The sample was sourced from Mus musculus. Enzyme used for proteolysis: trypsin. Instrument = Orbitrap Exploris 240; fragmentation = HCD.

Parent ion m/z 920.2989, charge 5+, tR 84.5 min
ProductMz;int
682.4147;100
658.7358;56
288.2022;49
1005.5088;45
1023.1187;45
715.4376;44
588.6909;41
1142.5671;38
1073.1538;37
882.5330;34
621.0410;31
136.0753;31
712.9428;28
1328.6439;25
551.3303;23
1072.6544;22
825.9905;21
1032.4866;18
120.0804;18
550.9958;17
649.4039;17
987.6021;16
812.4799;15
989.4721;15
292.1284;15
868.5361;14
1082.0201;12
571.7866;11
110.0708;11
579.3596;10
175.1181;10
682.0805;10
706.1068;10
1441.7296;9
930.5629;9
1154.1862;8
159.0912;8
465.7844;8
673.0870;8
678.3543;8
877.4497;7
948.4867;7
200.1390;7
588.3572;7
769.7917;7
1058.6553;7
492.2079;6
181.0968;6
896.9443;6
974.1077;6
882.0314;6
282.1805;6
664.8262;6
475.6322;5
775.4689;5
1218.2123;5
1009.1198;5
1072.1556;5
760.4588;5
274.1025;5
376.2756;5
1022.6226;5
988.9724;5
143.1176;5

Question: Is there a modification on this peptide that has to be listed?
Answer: Yes. On the peptide: a TMT 6/10/11-plex tag on the N-terminus, a TMT 6/10/11-plex tag on K3 and a TMT 6/10/11-plex tag on K5.

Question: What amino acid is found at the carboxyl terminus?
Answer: Arginine (R)

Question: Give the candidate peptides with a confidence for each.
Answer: [TMT6plex]-EVK[TMT6plex]DK[TMT6plex]HPELPLAVYQVSGEFAMLWHGAQAGAFDLR
Confidence: 0.99

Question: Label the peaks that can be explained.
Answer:
  175.1181 y1
  288.2022 y2
  678.3543 y6
  877.4497 y8
  948.4867 y9
  1005.5088 y10
  1142.5671 y11
  571.7866 y11^2
  1328.6439 y12
  664.8262 y12^2
  1441.7296 y13
  988.9724 y18^2
  1032.4866 y19^2
  1082.0201 y20^2
  930.5629 b4
  465.7844 b4^2
  712.9428 b6^2
  475.6322 b6^3
  825.9905 b8^2
  550.9958 b8^3
  882.5330 b9^2
  588.6909 b9^3
  621.0410 b10^3
  987.6021 b11^2
  658.7358 b11^3
  1023.1187 b12^2
  682.4147 b12^3
  1072.6544 b13^2
  715.4376 b13^3
  1154.1862 b14^2
  769.7917 b14^3
  1218.2123 b15^2
  812.4799 b15^3
  274.1025 internal SGE
  282.1805 internal PLA
  292.1284 internal YQ
  110.0708 imm. H
  120.0804 imm. F
  136.0753 imm. Y
  159.0912 imm. W
  551.3303 b8^3 isotope
  1073.1538 b13^2 isotope

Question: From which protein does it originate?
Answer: Delta-aminolevulinic acid dehydratase (Alad, P10518), residues 263 to 297.

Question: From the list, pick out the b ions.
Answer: b4, b6, b8, b9, b10, b11, b12, b13, b14 and b15.

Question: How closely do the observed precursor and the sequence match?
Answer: We calculate m/z 920.2985, so the error is +0.5 ppm.